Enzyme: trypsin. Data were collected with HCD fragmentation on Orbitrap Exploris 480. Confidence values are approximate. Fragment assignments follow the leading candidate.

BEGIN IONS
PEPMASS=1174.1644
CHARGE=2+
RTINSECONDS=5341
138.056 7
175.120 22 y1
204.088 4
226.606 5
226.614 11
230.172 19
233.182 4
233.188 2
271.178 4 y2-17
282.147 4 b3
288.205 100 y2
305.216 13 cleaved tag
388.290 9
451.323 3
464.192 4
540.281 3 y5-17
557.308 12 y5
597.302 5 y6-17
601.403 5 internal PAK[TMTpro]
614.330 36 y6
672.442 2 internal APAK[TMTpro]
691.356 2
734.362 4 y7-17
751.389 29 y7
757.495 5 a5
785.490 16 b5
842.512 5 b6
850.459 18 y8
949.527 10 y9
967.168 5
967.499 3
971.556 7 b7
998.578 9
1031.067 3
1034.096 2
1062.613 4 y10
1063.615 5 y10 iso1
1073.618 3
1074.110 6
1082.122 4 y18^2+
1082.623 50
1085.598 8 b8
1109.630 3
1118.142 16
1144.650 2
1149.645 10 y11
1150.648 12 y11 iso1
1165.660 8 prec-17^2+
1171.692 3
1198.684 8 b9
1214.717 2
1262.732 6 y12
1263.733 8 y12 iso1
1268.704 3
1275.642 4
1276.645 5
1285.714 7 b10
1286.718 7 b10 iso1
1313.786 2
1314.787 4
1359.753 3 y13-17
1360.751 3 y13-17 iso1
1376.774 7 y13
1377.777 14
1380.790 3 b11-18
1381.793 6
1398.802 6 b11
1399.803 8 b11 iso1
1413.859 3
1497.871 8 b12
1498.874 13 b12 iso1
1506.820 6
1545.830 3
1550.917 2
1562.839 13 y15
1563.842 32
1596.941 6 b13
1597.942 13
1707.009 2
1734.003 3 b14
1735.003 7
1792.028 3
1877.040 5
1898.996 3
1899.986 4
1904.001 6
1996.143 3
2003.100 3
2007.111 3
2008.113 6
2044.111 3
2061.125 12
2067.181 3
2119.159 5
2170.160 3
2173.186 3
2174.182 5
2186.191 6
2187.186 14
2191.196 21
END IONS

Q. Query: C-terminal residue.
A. Arginine, i.e. R.

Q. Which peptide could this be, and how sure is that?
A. [Acetyl]-AAPAK[TMTpro]GENLSLVVHGPGDIR 0.99

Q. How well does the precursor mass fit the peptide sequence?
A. Against the calculated m/z of 1174.1563, the error is +6.9 ppm.

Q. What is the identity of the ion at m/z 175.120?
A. The ion at m/z 175.120 is y1, corresponding to the last residue (R), charge 1+.

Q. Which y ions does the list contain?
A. y1, y2, y5, y6, y7, y8, y9, y10, y11, y12, y13, y15 and y18.